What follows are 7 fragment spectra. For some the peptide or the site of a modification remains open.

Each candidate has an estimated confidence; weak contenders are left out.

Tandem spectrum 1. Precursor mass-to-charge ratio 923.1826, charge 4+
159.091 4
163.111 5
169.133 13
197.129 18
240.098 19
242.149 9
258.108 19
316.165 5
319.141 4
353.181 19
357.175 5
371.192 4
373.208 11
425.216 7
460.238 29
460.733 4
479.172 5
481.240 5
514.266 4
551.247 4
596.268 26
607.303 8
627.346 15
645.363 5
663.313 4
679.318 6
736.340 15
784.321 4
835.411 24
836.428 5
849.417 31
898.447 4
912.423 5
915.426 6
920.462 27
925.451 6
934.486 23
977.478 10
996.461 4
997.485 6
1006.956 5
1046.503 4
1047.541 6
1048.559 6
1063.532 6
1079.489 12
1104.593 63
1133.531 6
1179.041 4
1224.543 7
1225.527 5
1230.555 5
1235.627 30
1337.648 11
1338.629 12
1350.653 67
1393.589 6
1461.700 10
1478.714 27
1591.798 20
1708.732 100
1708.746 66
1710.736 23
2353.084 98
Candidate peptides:
1. AHNQDLGLAGSC[Carbamidomethyl]LPVFSTLPFAYC[Carbamidomethyl]NIHQVC[Carbamidomethyl]HY | fairly high
Fragment annotation: 242.149 int(GLA) | 316.165 int(PFA) | 319.141 y2 | 357.175 int(QDL) | 425.216 b8^2+ | 460.733 b9^2+ | 479.172 y3 | 645.363 int(PVFSTL) | 679.318 b6 | 736.340 b7 | 849.417 b8 | 920.462 b9 | 977.478 b10 | 996.461 y16-H2O^2+ | 1046.503 b11-H2O | 1224.543 b12 | 1337.648 b13 | 1393.589 y10 | 1708.732 y13 | 2353.084 y19

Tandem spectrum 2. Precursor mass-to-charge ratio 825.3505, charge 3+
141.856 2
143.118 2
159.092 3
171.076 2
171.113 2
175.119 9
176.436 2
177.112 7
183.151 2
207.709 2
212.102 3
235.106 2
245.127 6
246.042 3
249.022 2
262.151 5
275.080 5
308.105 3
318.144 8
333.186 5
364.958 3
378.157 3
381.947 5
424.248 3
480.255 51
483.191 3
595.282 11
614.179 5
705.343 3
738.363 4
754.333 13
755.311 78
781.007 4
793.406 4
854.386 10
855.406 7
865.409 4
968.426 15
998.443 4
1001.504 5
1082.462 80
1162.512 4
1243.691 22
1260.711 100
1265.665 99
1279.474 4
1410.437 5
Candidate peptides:
1. FSTM[Oxidation]PFMFC[Carbamidomethyl]NINNVC[Carbamidomethyl]N[Deamidated]FASR | fairly high
2. FSTMPFM[Oxidation]FC[Carbamidomethyl]NINNVC[Carbamidomethyl]N[Deamidated]FASR | very low
These differ only in where the modification sits.
Fragment annotation for the leading candidate: 175.119 y1 | 235.106 b2 | 245.127 y2-NH3 | 262.151 y2 | 275.080 int(C[Carbamidomethyl]N) | 308.105 int(FC[Carbamidomethyl]) | 318.144 b3-H2O | 333.186 y3 | 378.157 y6^2+ | 480.255 y4 | 483.191 b4 | 595.282 y5 | 755.311 y6 | 854.386 y7 | 968.426 y8 | 1082.462 y9 | 1279.474 b10

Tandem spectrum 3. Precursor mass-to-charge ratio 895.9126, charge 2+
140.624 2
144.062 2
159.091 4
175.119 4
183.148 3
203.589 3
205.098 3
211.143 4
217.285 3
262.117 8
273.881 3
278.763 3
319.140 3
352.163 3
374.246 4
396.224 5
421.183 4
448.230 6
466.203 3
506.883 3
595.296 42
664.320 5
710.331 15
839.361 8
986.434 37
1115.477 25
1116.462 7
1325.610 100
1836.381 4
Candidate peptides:
1. FGFNPLEFEN[Deamidated]FSWR | high
Fragment annotation: 159.091 Imm-W | 175.119 y1 | 183.148 int(PL-CO) | 205.098 b2 | 211.143 int(PL) | 262.117 int(FN) | 319.140 int(GFN) | 352.163 b3 | 421.183 int(FSW) | 448.230 y3 | 466.203 b4 | 595.296 y4 | 710.331 y5 | 839.361 y6 | 986.434 y7 | 1115.477 y8 | 1325.610 y10

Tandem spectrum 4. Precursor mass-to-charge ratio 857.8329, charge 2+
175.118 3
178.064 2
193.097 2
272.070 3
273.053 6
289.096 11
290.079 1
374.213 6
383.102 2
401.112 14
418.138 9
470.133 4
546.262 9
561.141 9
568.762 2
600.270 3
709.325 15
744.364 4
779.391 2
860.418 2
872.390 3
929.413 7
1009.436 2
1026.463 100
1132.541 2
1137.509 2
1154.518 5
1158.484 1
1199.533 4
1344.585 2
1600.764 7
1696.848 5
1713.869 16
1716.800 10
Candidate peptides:
1. C[Pyro-carbamidomethyl]EQC[Carbamidomethyl]QPGYYGDAQR | medium
Fragment annotation: 175.118 y1 | 273.053 b2 | 289.096 int(QC[Carbamidomethyl]) | 374.213 y3 | 383.102 b3-H2O | 401.112 b3 | 418.138 int(EQC[Carbamidomethyl]) | 546.262 y5 | 561.141 b4 | 568.762 y10-H2O^2+ | 709.325 y6 | 872.390 y7 | 929.413 y8 | 1009.436 y9-NH3 | 1026.463 y9 | 1154.518 y10

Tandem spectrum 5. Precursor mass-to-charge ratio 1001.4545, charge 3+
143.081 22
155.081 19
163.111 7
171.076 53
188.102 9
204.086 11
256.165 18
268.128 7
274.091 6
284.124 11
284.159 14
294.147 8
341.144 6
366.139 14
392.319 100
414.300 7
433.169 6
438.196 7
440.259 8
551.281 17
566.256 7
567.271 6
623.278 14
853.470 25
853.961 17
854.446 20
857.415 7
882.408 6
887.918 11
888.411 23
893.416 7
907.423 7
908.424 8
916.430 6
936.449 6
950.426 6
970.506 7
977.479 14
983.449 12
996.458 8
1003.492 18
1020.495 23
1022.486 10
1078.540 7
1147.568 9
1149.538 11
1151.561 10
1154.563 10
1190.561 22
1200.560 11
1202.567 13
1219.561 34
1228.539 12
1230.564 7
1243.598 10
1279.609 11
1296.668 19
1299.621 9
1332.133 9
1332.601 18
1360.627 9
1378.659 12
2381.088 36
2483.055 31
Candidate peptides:
1. GPEGPQGP[Oxidation]P[Oxidation]GHQGPP[Oxidation]GP[Oxidation]DEC[Carbamidomethyl]EILDIIM[Oxidation]K | very low
2. GPEGPQGP[Oxidation]P[Oxidation]GHQGP[Oxidation]P[Oxidation]GPDEC[Carbamidomethyl]EILDIIM[Oxidation]K | very low
These differ only in where the modification sits.
Fragment annotation for the leading candidate: 155.081 b2 | 284.124 b3 | 294.147 y2 | 341.144 b4 | 438.196 b5 | 566.256 b6 | 567.271 y9-NH3^2+ | 623.278 b7 | 887.918 y15^2+ | 907.423 y16-H2O^2+ | 916.430 y16^2+ | 1190.561 y21^2+ | 1228.539 b13 | 1279.609 y10 | 2483.055 b24

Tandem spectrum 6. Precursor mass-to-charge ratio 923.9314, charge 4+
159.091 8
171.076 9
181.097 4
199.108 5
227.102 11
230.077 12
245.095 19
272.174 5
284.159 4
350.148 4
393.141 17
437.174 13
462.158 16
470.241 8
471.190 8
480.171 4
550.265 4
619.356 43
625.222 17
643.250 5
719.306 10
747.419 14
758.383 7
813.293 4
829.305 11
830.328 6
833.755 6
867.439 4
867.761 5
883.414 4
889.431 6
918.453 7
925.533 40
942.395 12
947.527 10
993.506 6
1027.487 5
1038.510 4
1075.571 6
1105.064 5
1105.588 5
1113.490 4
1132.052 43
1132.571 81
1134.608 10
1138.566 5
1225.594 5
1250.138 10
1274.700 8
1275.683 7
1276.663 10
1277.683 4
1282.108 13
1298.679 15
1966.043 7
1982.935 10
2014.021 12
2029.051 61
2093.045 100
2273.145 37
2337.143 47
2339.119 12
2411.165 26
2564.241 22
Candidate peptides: no reliable match

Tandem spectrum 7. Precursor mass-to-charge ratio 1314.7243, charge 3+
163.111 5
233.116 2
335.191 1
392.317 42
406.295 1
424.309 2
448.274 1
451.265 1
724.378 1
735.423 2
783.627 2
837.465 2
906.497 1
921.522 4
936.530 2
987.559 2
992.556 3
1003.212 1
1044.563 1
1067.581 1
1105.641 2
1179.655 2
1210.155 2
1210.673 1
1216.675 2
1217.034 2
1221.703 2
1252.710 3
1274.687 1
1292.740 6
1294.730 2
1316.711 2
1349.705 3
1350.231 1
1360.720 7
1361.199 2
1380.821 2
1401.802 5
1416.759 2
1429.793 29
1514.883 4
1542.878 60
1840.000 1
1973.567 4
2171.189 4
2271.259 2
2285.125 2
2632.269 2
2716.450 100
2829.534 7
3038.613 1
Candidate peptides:
1. LLSHC[Carbamidomethyl]LLVTLAAHLPAEFTPAVHASLDKFLASVSTVL | fairly high
Fragment annotation: 451.265 b4 | 724.378 b6 | 837.465 b7 | 936.530 b8 | 1044.563 b19^2+ | 1179.655 y11 | 1221.703 b11 | 1292.740 b12 | 1316.711 b25-H2O^2+ | 1401.802 a13 | 1429.793 b13 | 1514.883 a14 | 1542.878 b14 | 1840.000 b17

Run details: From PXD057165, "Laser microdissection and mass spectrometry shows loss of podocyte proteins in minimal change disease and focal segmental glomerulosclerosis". The sample comes from Homo sapiens. Proteolytic enzyme: trypsin. The data come from Q Exactive.